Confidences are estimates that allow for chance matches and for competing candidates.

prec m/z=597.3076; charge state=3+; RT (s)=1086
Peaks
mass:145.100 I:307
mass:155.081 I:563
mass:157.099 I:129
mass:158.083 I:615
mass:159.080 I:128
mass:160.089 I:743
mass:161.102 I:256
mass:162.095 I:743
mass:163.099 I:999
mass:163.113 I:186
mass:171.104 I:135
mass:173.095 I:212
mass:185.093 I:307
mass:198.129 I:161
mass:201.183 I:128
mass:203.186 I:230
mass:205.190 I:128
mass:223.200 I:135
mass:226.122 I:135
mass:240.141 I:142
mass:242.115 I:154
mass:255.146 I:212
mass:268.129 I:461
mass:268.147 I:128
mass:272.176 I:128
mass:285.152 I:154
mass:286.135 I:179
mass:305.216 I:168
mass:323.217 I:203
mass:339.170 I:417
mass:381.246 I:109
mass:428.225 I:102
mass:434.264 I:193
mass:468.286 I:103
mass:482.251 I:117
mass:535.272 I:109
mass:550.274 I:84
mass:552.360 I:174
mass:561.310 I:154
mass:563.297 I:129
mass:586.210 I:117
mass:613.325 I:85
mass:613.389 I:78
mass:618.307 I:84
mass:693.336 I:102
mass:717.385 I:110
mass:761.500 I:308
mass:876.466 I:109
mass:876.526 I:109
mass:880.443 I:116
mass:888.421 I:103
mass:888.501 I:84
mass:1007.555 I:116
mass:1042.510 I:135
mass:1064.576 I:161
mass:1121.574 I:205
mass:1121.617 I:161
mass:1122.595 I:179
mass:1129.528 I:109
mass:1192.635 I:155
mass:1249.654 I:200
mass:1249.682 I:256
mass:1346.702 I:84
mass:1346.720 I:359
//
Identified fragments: 272.18 [y2]; 761.50 [y4]; 381.25 [y4^2+]; 876.53 [y5]; 1007.56 [y6]; 1064.58 [y7]; 1121.62 [y8]; 561.31 [y8^2+]; 1192.64 [y9]; 1249.65 [y10]; 1346.72 [y11]; 717.39 [y12^2+]; 185.09 [b2]; 286.14 [b3]; 255.15 [y2-NH3]; 268.13 [b3-H2O]; 339.17 [b4-H2O]; 157.10 [a2]; 242.12 [SPG internal]; 305.22 [intact tag]
Best match: [+42.0106]-AATASPGAGGMDGK[+304.2054]PR - 0.99
Modifications: acetylation on the N-terminus and an iTRAQ 8-plex tag on K14; Calculated mass: 1788.9095 Da; Bond coverage: 12 of 15; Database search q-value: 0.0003; Protein: Solute carrier family 25 member 11 (SLC25A11, A0ABI7ZSS2); Order taken from the database: A1-A2, G13-K14, P15-R16

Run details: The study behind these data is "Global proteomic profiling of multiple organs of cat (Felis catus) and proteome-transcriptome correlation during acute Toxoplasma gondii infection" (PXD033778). The sample derives from Felis catus. The sample: time: 7 days post-infection. Protease used: trypsin. Instrument = TripleTOF 5600.